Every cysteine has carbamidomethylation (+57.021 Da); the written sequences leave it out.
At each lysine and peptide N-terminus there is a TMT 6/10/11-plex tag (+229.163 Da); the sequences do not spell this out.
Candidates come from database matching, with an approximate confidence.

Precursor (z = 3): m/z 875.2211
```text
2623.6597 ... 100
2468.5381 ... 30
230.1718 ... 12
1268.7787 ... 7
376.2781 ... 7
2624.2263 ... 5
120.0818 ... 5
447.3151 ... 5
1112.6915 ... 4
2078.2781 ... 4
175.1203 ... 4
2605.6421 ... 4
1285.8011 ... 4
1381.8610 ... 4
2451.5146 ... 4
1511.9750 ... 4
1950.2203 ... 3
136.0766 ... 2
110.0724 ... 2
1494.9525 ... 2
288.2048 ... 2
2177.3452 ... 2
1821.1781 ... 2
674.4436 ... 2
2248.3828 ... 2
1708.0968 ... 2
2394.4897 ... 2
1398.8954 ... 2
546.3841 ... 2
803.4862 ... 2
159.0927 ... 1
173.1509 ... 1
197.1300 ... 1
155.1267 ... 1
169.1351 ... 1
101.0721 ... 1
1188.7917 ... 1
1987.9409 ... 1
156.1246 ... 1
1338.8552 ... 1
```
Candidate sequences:
#1 KISNIRDLLPVLEQVAK: 99%
Modifications: only the fixed ones | Molecular formula: C111[13C]12H214N27[15N]3O31 | Precursor mass error: +0.4 ppm | Intensity explained: 71% | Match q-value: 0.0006 | Neutral mass: 2622.641 Da
Interpreted peaks: prec (2623.6597) | tag ion (230.1718) | b7-NH3 (1268.7787) | y1 (376.2781) | y2 (447.3151) | y8 (1112.6915) | b14 (2078.2781) | b7 (1285.8011) | b8-NH3 (1381.8610) | b9 (1511.9750) | b13 (1950.2203) | b9-NH3 (1494.9525) | b15 (2177.3452) | b12 (1821.1781) | y4 (674.4436) | b16 (2248.3828) | b11 (1708.0968) | b8 (1398.8954) | y3 (546.3841) | y5 (803.4862) | imm. Q (101.0721) | y10 (1338.8552)

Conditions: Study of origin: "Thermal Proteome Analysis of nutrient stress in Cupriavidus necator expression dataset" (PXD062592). In terms of species, the sample is from Cupriavidus necator H16. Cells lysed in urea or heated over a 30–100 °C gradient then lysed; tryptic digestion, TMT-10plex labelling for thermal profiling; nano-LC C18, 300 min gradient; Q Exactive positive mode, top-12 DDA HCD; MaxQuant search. The sample: strain: H16; material: cells. The sample was digested using trypsin. The peptides were measured on Q Exactive. Note that fragments of known charge are reported as if singly charged.